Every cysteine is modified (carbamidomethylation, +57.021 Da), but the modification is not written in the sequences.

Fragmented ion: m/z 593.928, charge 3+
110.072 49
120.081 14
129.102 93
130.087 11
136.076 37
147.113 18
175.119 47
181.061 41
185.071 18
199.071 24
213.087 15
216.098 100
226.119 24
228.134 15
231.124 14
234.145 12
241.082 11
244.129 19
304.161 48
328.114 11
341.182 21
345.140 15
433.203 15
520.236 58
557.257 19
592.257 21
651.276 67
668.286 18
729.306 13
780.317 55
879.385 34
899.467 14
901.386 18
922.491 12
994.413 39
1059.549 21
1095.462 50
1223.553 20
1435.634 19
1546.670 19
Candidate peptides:
  SQEPDKTDVEMSEER, 99%
Formula: C70H114N20O32S
Monoisotopic mass: 1778.7629 Da
Share of listed intensity explained: 62%
Cleavages seen: 12 of 14
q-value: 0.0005
Peak assignments: 216.10 [b2]; 651.28 [y5]; 520.24 [y4]; 780.32 [y6]; 1095.46 [y9]; 304.16 [y2]; 175.12 [y1]; 994.41 [y8]; 879.39 [y7]; 199.07 [b2-NH3]; 341.18 [int. PDK]; 1223.55 [y10]; 1546.67 [y13-H2O]; 557.26 [int. PDKTD]; 244.13 [int. DK]; 1435.63 [y12]; 668.29 [b6-NH3]; 901.39 [b8]; 345.14 [b3]; 433.20 [y3]; 213.09 [int. PD]; 328.11 [b3-NH3]

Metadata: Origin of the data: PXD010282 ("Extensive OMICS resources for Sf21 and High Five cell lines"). Species in the dataset: Spodoptera frugiperda and Trichoplusia ni. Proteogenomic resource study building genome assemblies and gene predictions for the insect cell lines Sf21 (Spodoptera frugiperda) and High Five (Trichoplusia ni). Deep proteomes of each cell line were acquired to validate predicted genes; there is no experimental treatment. The sample: strain: Sf21; material: cells; extract: tryptic peptides, high pH reversed-phase prefractionated; method: MaxQuant Andromeda peak list, HCD FTMS. The protein sample was treated with trypsin for digestion. Where isotope peaks gave a fragment's charge, it was converted to its singly charged m/z.